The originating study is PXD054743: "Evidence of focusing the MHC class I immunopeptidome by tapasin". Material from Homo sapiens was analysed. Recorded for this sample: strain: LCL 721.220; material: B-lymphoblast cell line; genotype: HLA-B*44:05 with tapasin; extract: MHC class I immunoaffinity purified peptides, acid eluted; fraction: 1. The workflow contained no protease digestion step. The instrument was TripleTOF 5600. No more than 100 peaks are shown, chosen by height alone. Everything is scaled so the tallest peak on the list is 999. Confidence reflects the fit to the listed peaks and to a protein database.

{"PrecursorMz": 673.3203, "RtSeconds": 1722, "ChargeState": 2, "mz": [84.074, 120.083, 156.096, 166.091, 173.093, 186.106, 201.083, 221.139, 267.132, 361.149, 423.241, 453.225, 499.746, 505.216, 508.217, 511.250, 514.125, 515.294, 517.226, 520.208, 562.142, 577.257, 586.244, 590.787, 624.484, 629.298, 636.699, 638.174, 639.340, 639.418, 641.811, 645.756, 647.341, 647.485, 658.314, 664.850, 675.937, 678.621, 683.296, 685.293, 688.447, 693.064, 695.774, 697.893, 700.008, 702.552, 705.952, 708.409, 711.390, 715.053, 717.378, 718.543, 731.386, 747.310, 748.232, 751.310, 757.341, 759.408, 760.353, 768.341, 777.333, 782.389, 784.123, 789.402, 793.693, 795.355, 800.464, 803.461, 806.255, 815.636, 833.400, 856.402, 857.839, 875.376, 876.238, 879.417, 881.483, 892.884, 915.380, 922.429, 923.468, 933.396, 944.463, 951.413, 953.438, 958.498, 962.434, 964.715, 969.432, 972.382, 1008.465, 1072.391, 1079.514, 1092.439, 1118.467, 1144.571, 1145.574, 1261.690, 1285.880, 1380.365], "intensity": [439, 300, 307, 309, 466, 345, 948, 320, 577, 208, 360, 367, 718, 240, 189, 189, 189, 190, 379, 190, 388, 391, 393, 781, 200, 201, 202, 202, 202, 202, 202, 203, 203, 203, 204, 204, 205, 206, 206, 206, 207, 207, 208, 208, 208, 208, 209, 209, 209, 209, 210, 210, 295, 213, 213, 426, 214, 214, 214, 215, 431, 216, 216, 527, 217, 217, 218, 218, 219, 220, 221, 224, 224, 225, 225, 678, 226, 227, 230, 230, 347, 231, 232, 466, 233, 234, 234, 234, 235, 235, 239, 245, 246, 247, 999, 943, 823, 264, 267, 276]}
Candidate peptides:
- AEFGEKDSSKTF | 0.90
Theoretical neutral mass: 1344.6198 Da
Mass error: +4.7 ppm
Matched intensity: 19%
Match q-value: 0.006
From protein: Zinc finger and BTB domain-containing protein 1 (ZBTB1, Q9Y2K1)
Position in protein: 266-277
Taxon: Homo sapiens
Order not shown by the fragments: A1-E2, G4-D7
Interpreted peaks: y2 267.132; y9++ 499.746; b2 201.083; b7 777.333; b9 951.413; b10 1079.514; b11++ 590.787; y8-H2O 923.468; y11-NH3++ 629.298; b9-H2O 933.396; a2 173.093; F immonium 120.083